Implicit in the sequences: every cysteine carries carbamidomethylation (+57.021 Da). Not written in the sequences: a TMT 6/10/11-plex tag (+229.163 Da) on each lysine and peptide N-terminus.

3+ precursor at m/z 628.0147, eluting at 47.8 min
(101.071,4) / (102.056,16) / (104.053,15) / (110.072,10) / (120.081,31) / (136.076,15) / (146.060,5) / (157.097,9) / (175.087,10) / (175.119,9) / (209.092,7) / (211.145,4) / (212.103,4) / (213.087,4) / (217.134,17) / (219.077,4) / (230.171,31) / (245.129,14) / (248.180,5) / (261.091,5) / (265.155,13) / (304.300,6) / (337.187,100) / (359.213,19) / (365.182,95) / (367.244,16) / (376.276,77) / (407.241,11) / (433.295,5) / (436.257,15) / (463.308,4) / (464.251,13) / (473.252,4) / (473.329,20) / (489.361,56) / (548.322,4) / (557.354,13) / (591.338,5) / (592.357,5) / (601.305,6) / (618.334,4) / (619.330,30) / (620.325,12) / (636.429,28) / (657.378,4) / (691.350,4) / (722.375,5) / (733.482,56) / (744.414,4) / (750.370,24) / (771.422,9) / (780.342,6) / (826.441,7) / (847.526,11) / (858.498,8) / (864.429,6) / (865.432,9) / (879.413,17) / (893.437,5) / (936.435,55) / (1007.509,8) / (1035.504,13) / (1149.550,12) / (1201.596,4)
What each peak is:
376.276 y(1) +K
489.361 y(2) +I
636.429 y(3) +F
733.482 y(4) +P
367.244 y(4)^2
847.526 y(5) +N
359.213 b(1) +E
619.330 b(3) +PY
750.370 b(4) +M
879.413 b(5) +E
936.435 b(6) +G
1035.504 b(7) +V
1149.550 b(8) +N
591.338 a(3)
722.375 a(4)
1007.509 a(7)
157.097 internal-GV
212.103 internal-NP
217.134 internal-PF-CO
245.129 internal-PF
261.091 internal-ME
102.056 immonium E
104.053 immonium M
120.081 immonium F
136.076 immonium Y
230.171 intact tag
Proposed peptide: EPYMEGVNPFIK
Chance of being right: 0.99
Mods: only the fixed ones
Theoretical neutral mass: 1881.0112 Da
Precursor error: +5.9 ppm
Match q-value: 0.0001
Measured neutral mass: 1881.022 Da
Residues the ladder does not order: P2-Y3

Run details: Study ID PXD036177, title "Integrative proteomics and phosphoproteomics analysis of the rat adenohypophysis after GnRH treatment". In terms of species, the sample is from Rattus norvegicus. Adenohypophysis lysed in 8 M urea, reduced, alkylated, trypsin digested, TMT labelled, high-pH reverse-phase fractionated, IMAC phosphopeptide enrichment; EASY-nLC 1200 nanoLC coupled to Q Exactive HF-X, DDA, MaxQuant. Sample details: material: adenohypophysis; multiplexed conditions: negative control and GnRH (gonadorelin) treated. Digestion: trypsin. Dissociation method: HCD.